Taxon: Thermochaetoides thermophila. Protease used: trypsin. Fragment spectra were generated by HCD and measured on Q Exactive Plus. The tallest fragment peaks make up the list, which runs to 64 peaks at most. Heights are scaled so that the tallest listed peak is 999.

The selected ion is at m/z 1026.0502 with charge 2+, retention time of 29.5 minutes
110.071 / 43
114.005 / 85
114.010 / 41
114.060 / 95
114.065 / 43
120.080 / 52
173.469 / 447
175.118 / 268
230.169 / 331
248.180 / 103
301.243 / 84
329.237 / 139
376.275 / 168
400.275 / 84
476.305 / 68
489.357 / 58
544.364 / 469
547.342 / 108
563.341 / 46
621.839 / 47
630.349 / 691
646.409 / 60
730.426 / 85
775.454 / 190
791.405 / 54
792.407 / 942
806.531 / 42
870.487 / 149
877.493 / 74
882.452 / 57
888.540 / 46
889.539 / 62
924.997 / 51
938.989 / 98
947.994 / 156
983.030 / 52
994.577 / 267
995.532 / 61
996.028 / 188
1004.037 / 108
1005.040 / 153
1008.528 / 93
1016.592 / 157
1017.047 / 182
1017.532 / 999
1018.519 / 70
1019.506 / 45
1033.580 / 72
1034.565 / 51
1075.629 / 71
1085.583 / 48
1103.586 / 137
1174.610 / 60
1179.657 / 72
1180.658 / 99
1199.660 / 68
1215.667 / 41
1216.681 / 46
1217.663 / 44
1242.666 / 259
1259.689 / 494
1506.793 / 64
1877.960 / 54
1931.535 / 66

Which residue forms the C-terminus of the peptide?
Residue: arginine (R).

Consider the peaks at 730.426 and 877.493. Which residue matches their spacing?
That is a gap of 147.067, so it matches phenylalanine (F) (residue mass 147.068).

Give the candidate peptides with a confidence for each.
[TMT6plex]-VFSNDPERFPMTLLR
Probability correct: 99%

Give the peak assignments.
{"120.080": "F immonium", "175.118": "y1", "230.169": "whole tag", "301.243": "a1", "329.237": "b1", "476.305": "b2", "563.341": "b3", "621.839": "y10-NH3^2", "630.349": "y10^2", "730.426": "y6", "792.407": "b5", "877.493": "y7", "882.452": "b13^2", "938.989": "b14^2", "1017.047": "prec-H2O^2", "1017.532": "prec-NH3^2", "1174.610": "b8", "1242.666": "y10-NH3", "1259.689": "y10"}